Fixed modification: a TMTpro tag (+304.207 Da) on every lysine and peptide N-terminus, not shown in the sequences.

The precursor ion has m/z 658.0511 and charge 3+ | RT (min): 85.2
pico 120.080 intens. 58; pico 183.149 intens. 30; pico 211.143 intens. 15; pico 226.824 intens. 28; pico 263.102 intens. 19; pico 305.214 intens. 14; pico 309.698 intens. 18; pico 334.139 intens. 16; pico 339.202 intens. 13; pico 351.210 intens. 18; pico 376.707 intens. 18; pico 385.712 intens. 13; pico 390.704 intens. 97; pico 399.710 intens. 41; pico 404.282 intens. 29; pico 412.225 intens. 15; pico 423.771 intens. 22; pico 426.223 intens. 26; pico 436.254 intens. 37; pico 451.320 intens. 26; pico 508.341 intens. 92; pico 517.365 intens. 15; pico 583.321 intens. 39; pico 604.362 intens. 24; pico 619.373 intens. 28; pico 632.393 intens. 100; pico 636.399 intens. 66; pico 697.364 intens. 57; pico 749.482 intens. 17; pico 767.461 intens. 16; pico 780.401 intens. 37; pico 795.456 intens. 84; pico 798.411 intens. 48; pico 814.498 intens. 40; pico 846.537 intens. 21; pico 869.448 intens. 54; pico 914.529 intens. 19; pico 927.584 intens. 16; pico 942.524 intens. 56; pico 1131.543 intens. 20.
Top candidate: VLDYFPSPIQGK
Match confidence: 99%
Alternatives: none close
Elemental formula: C81[13C]14H148N16[15N]4O24
Precursor mass error: -0.6 ppm
Intensity explained: 52%
Bonds covered: 10 of 11
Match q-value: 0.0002
Stretches of unproven order: P6-S7
Labelled peaks:
b3	632.39
y2	508.34
b4	795.46
y3	636.40
Imm-F	120.08
b5	942.52
internal PI-CO	183.15
b1	404.28
y3-NH3	619.37
y1	451.32
y5++	423.77
y5	846.54
a5	914.53
y4	749.48
a4	767.46
b2	517.37
internal PI	211.14
whole tag	305.21
internal PIQ	339.20

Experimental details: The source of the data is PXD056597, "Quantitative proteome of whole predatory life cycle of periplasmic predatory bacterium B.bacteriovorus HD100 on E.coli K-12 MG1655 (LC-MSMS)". This one is from Bdellovibrio bacteriovorus HD100. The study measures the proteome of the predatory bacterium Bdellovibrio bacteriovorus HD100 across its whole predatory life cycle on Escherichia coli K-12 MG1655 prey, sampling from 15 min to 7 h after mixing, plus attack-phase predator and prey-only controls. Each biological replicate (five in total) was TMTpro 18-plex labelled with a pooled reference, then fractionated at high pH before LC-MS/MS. The sample: strain: HD100 and K-12 MG1655; material: cell pellet; genotype: wild type; medium: Ca/HEPES buffer. Digestion: trypsin. The spectra were recorded on Orbitrap Fusion Lumos.